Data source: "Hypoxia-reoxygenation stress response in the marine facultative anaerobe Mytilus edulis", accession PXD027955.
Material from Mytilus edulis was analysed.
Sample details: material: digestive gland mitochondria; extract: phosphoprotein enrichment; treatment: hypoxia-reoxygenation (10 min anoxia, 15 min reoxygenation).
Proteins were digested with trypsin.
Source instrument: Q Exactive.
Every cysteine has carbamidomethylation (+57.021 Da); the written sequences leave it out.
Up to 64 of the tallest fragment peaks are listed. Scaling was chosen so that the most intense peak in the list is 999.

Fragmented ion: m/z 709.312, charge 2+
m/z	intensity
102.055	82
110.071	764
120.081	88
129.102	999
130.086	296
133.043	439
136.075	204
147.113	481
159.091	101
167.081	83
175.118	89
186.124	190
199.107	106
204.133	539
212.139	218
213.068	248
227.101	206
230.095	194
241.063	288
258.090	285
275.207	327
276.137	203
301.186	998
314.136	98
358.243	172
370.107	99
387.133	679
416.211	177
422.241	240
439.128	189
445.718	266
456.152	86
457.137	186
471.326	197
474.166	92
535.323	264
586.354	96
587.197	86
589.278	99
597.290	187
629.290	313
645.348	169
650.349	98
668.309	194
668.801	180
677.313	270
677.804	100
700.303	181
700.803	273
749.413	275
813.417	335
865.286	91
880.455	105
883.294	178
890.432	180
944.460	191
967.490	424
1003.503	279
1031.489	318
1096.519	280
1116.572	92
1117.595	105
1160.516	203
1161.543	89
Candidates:
* CPESMYDIM[+15.9949]KK | 0.99
Modifications: oxidation on M9 | Chemical formula: C59H96N14O20S3 | Calculated monoisotopic mass: 1416.6087 Da | Bond coverage: 10 of 10 | Protein: Tyrosine-protein kinase (MEDL_6393, A0A8S3Q462) | Residues: 479-489 | Order taken from the database: none
Fragment matches:
147.11: y1
275.21: y2
422.24: y3
535.32: y4
650.35: y5
813.42: y6
944.46: y7
1031.49: y8
1160.52: y9
629.29: y10++
258.09: b2
387.13: b3
474.17: b4
883.29: b7
129.10: y1-H2O
130.09: y1-NH3
358.24: y3-CH4SO
471.33: y4-CH4SO
586.35: y5-CH4SO
749.41: y6-CH4SO
880.46: y7-CH4SO
967.49: y8-CH4SO
456.15: b4-H2O
587.20: b5-H2O
865.29: b7-H2O
133.04: a1
230.10: a2
677.31: precursor-CH4SO++
700.30: precursor-H2O++
700.80: precursor-NH3++
314.14: internal PES
102.06: immonium E
136.08: immonium Y